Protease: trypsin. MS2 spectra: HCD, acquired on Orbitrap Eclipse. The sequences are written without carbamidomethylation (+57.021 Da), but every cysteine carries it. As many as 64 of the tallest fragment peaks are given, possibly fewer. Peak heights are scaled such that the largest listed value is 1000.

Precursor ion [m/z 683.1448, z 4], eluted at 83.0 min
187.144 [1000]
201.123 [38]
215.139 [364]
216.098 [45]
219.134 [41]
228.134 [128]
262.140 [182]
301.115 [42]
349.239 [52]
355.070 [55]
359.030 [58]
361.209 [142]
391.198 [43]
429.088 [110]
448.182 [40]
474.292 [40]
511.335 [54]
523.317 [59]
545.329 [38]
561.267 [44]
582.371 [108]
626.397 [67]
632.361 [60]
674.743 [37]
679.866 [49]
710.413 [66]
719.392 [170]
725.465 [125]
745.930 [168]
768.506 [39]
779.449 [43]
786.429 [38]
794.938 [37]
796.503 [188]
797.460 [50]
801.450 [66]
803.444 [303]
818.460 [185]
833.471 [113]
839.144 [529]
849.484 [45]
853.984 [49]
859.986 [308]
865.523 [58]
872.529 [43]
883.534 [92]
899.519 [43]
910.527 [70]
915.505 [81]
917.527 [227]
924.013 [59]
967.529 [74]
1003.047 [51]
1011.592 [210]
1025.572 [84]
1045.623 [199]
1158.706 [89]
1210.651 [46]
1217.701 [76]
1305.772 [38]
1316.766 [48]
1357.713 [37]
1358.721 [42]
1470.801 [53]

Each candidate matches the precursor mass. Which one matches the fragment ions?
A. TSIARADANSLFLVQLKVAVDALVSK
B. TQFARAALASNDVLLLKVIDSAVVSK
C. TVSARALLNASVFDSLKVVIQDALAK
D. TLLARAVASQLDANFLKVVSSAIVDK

Option D. The matched b and y ions number 1 for A, 6 for B, 1 for C and 28 for D.

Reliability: secure, 99%
Assignments: 187.144 a2+ | 839.144 y24+++ | 215.139 b2+ | 859.986 y16++ | 803.444 y15++ | 917.527 y9+ | 1011.592 b10+ | 1045.623 y10+ | 796.503 b8+ | 818.460 y8+ | 262.140 y2+ | 719.392 y7+ | 745.930 y14++ | 361.209 y3+ | 725.465 b7+ | 883.534 b9+ | 1158.706 y11+ | 915.505 y17-NH3++ | 967.529 y18++ | 910.527 precursor+++ | 626.397 b6+ | 801.450 y23+++ | 710.413 y13++ | 632.361 y6+ | 523.317 y10++ | 924.013 y17++ | 865.523 b9-H2O+ | 1003.047 y19++ | 216.098 internal-SQ | 899.519 y9-H2O+ | 301.115 internal-DAN | 448.182 internal-DANF | 474.292 y4+ | 768.506 a8+ | 545.329 y5+ | 786.429 b15++ | 1305.772 y12+ | 794.938 y15-NH3++